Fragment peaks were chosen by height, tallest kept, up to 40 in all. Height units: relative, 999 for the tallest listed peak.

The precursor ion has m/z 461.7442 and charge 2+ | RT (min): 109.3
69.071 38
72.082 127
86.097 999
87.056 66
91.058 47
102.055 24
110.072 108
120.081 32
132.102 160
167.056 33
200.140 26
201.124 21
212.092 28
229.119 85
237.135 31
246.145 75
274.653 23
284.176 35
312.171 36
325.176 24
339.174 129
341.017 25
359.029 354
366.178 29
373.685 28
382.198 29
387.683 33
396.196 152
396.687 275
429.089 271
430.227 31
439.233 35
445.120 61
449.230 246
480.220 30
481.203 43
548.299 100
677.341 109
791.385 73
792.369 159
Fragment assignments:
| m/z | ion |
|---|---|
| 132.10 | y1 |
| 246.15 | y2 |
| 312.17 | b2 |
| 449.23 | b3 |
| 548.30 | b4 |
| 274.65 | b4^2+ |
| 677.34 | b5 |
| 339.17 | b5^2+ |
| 791.39 | b6 |
| 396.20 | b6^2+ |
| 229.12 | y2-NH3 |
| 387.68 | b6-NH3^2+ |
| 284.18 | a2 |
| 237.14 | int(HV) |
| 366.18 | int(HVE) |
| 480.22 | int(HVEN) |
| 72.08 | imm. V |
| 86.10 | imm. L/I |
| 87.06 | imm. N |
| 102.06 | imm. E |
| 110.07 | imm. H |
Rank 1: (+26.02)-VWHVENI
How sure: high, 85%
Mods: an acetaldehyde adduct on the N-terminus | Precursor error: +3.2 ppm | Backbone bonds with an ion: 5 of 6 | Residues the ladder does not order: V1-W2

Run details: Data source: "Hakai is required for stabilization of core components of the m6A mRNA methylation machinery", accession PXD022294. Organism: Drosophila melanogaster. Experimental condition: strain: S2R+; material: cells; silac mix: Hakai knockdown (heavy) vs lacZ control knockdown (light), forward. Enzymatic digestion was performed using trypsin. Mass spectrometer: Q Exactive Plus. Fragmentation method: HCD.